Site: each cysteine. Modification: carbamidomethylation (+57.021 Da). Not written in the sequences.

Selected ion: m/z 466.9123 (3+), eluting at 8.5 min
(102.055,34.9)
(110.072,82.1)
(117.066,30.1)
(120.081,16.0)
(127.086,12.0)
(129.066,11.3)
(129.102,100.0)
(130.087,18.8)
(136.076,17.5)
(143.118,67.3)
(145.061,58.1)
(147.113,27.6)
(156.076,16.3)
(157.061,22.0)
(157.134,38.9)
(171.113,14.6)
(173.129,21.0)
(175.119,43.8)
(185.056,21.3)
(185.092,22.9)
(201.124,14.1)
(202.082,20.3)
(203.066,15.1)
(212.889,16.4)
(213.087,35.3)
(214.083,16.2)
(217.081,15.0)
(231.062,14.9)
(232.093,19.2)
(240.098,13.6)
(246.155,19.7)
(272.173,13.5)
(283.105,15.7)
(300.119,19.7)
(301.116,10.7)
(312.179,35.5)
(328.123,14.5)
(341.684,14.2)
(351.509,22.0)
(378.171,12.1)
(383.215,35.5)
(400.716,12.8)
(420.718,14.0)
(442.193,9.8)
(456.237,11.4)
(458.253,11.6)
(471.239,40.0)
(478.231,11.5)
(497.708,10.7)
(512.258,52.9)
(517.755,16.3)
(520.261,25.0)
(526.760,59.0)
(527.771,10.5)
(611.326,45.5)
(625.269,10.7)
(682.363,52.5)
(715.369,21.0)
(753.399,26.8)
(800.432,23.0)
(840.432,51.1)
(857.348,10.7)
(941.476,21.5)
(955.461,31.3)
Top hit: KTDLPEGEEKPR (confidence 0.65)
Fragment annotation:
175.119: y1 +R
272.173: y2 +P
715.369: y6
941.476: y8 +PE
471.239: y8++
527.771: y9++ +L
458.253: b4
102.055: Imm-E

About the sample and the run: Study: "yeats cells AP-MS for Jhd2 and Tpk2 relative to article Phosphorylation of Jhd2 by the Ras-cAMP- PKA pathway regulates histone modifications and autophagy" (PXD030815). Source species: Saccharomyces cerevisiae. Sample conditions: material: affinity-purified protein complexes from cell lysate; medium: YPD rich medium; time: grown to OD600 1.0; extract: anti-FLAG or IgG bead affinity purification, on-bead trypsin digest. The digest was prepared with trypsin. Fragment spectra were generated by HCD and measured on Q Exactive HF.